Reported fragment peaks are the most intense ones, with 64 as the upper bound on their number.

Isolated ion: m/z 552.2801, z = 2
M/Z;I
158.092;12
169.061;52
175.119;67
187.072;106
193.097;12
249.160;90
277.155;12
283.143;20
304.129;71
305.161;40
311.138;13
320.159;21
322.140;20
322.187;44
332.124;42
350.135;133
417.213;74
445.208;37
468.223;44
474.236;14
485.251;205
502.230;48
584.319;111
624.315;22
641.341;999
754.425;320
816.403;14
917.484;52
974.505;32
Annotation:
175.119 y1
322.187 y2
485.251 y3
584.319 y4
641.341 y5
754.425 y6
917.484 y7
974.505 y8
187.072 b2
350.135 b3
158.092 y1-NH3
305.161 y2-NH3
468.223 y3-NH3
624.315 y5-NH3
169.061 b2-H2O
332.124 b3-H2O
445.208 b4-H2O
502.230 b5-H2O
322.140 a3
249.160 internal-YI-CO
277.155 internal-YI
283.143 internal-YF-CO
311.138 internal-YF
320.159 internal-GVY
Candidate: EGYIGVYFR - 99%
Mods: none
Elemental formula: C53H74N12O14
Monoisotopic mass: 1102.5447 Da
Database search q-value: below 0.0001
Protein: Ferredoxin oxidoreductase alpha subunit (forA1, O67254)
Stretches of unproven order: none

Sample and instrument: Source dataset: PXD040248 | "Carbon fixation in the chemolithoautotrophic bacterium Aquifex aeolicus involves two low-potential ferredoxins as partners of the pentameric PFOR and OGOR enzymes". Organism of origin: Aquifex aeolicus. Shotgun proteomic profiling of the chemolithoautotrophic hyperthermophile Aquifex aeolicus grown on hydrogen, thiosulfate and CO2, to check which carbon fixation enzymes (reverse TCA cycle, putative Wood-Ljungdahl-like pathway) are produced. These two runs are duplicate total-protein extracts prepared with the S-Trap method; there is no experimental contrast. Experimental condition: strain: VF5; material: cells; medium: SME mineral medium with H2/CO2 and thiosulfate; time: late exponential phase; extract: soluble fraction. The peptides result from digestion with trypsin. Instrument = Q Exactive; fragmentation = HCD.